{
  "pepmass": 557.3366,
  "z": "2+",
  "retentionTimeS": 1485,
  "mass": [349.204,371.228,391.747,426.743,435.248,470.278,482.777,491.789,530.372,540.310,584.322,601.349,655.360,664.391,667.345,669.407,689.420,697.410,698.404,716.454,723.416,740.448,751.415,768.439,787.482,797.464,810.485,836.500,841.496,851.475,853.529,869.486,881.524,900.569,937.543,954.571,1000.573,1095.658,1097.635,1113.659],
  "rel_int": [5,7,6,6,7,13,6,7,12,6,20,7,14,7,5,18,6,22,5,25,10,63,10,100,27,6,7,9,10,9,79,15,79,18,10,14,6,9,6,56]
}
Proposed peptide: NRAKNLAITL (confidence 0.99)
Modified residues: none | Calculated monoisotopic mass: 1112.6666 Da | Share of listed intensity explained: 64% | Backbone bonds with an ion: 6 of 9 | Order not fixed by the main ion series: N1-K4
Peak annotations:
- b6++, 349.204
- b4+, 470.278
- b9-H2O++, 482.777
- b9++, 491.789
- b5+, 584.322
- a6+, 669.407
- b6+, 697.410
- b6+ 13C, 698.404
- a7+, 740.448
- b7-NH3+, 751.415
- b7+, 768.439
- a8+, 853.529
- b8+, 881.524
- p+, 1113.659

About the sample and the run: Sample from Homo sapiens. The sample: material: pleural effusion cells; clinical group: epithelioid malignant pleural mesothelioma; extract: HLA class I peptides (W6/32 immunoprecipitation). The peptides under study were measured in the absence of a protease digestion step. The mass spectrometer used for acquisition was Bruker Daltonics timsTOF series.